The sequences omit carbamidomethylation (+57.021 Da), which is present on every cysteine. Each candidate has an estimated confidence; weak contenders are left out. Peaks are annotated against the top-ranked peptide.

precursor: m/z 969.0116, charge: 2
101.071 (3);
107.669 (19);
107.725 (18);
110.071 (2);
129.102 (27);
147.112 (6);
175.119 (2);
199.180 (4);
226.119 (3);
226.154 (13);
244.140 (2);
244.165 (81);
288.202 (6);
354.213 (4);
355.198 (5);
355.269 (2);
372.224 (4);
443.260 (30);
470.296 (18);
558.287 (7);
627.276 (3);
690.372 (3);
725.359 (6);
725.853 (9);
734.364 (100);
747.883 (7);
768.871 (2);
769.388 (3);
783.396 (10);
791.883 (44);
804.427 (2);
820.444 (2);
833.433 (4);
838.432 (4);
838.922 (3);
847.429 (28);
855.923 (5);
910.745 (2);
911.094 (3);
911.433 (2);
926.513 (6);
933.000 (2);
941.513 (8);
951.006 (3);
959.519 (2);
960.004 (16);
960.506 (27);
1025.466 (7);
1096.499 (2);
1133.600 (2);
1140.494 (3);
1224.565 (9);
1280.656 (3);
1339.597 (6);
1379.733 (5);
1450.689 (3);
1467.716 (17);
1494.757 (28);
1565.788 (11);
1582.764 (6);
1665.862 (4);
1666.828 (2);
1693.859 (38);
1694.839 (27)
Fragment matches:
m/z 101.071: imm Q
m/z 129.102: y1-H2O
m/z 147.112: y1
m/z 199.180: a2
m/z 226.119: internal QP
m/z 226.154: y2-H2O
m/z 244.165: y2
m/z 354.213: y3-H2O
m/z 355.198: y3-NH3
m/z 355.269: b3
m/z 372.224: y3
m/z 443.260: y4
m/z 470.296: b4
m/z 558.287: y5
m/z 690.372: b11 2+
m/z 725.359: y12-H2O 2+
m/z 725.853: y12-NH3 2+
m/z 734.364: y12 2+
m/z 747.883: b12 2+
m/z 783.396: b13 2+
m/z 791.883: y13 2+
m/z 804.427: y7
m/z 838.432: b14-H2O 2+
m/z 838.922: b14-NH3 2+
m/z 847.429: b14 2+
m/z 855.923: y14 2+
m/z 960.004: p-H2O 2+
m/z 960.506: p-NH3 2+
m/z 1133.600: b9
m/z 1280.656: b10
m/z 1379.733: b11
m/z 1450.689: y12-NH3
m/z 1467.716: y12
m/z 1494.757: b12
m/z 1565.788: b13
m/z 1582.764: y13
m/z 1665.862: a14
m/z 1693.859: b14
Rank 1: LLKN[Deamidated]QRESYFVDAQPK, very high
Formula: C87H137N23O27
Calculated monoisotopic mass: 1936.0054 Da
Mass error: +1.7 ppm
Explained intensity: 80%
Cleavages seen: 10 of 15
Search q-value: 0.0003
Neutral mass: 1936.009 Da

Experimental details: Sample conditions: material: tempeh; extract: SDS lysate, S-Trap tryptic peptides. The protease used was trypsin. Acquisition: HCD on Orbitrap Exploris 480.